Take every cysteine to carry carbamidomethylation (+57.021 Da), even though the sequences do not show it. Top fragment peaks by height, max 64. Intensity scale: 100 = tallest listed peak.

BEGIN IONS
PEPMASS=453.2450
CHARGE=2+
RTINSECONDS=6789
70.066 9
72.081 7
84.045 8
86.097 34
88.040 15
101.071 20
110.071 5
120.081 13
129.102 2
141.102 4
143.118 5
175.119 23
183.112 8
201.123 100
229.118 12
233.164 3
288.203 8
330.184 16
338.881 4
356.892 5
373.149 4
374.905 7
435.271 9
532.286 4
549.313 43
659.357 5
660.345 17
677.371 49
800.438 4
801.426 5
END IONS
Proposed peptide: DLQNFLR (near certain, 99%)
Mods: none
Chemical formula: C40H64N12O12
Calculated monoisotopic mass: 904.4767 Da
Mass error: -1.3 ppm
Backbone bonds with an ion: 5 of 6
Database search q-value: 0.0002
Measured neutral mass: 904.475 Da
Order taken from the database: D1-L2
What each peak is: 175.119 = y1, 288.203 = y2, 435.271 = y3, 549.313 = y4, 677.371 = y5, 229.118 = b2, 532.286 = y4-NH3, 660.345 = y5-NH3, 88.040 = a1, 201.123 = a2, 84.045 = imm Q-NH3, 86.097 = imm L/I, 101.071 = imm Q, 120.081 = imm F

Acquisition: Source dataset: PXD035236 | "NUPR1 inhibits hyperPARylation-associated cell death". Biological source: Homo sapiens. Sample conditions: strain: MiaPaCa-2; material: cell lysate immunoprecipitate; genotype: GFP-NUPR1 overexpression; treatment: glucose starvation; time: 24 h; extract: anti-GFP immunoprecipitation (GFP-Trap). Peptides were produced with trypsin as the protease. MS2 spectra: HCD, acquired on Q Exactive Plus.